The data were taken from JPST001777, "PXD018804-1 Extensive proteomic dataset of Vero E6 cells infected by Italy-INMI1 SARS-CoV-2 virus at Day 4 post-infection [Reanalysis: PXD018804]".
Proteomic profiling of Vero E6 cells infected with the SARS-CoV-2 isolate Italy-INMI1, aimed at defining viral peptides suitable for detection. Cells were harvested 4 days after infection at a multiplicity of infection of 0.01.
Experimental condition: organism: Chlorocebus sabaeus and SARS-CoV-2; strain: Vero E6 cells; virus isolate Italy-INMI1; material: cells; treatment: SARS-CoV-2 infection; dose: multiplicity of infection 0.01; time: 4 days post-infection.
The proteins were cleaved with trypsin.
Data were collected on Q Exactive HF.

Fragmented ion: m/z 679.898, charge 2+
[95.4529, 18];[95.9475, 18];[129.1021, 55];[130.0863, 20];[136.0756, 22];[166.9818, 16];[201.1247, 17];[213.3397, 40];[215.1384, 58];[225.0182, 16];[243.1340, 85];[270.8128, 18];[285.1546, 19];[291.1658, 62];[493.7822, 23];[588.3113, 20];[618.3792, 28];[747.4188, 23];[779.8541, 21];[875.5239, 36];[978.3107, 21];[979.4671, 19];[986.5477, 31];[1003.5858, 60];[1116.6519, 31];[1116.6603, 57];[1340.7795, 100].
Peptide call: ELIQKELTIGSK
Estimated confidence: 0.99
Mods: none
Monoisotopic mass: 1357.7817 Da
Matched intensity: 58%
Bonds covered: 6 of 11
Order not fixed by the main ion series: E1-L2, L7-I9, G10-K12
Labelled peaks: y1-H2O = 129.1021 | y1-NH3 = 130.0863 | a2 = 215.1384 | b2 = 243.1340 | y3 = 291.1658 | y9-NH3++ = 493.7822 | y6 = 618.3792 | y7 = 747.4188 | y8 = 875.5239 | y9-NH3 = 986.5477 | y9 = 1003.5858 | y10 = 1116.6603